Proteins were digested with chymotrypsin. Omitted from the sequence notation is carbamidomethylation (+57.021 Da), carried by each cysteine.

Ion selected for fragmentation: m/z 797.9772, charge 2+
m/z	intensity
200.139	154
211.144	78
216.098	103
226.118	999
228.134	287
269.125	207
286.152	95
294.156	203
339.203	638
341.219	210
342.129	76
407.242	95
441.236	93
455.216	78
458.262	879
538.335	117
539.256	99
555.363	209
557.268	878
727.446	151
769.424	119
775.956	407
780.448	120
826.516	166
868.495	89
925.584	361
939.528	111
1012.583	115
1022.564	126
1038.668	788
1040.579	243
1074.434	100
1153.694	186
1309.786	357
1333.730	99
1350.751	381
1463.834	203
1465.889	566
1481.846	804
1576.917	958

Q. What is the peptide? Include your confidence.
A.
1. ERGVDIVVATPGRLL (90%)

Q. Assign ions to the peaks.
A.
269.125	b2-NH3
286.152	b2
538.335	y5-NH3
539.256	b5-H2O
555.363	y5
557.268	b5
727.446	y7
769.424	b7
826.516	y8
868.495	b8
925.584	y9
939.528	b9
1012.583	a10
1022.564	b10-H2O
1038.668	y10
1040.579	b10
1153.694	y11
1309.786	y13
1333.730	b13-NH3
1350.751	b13
1463.834	b14
1465.889	y14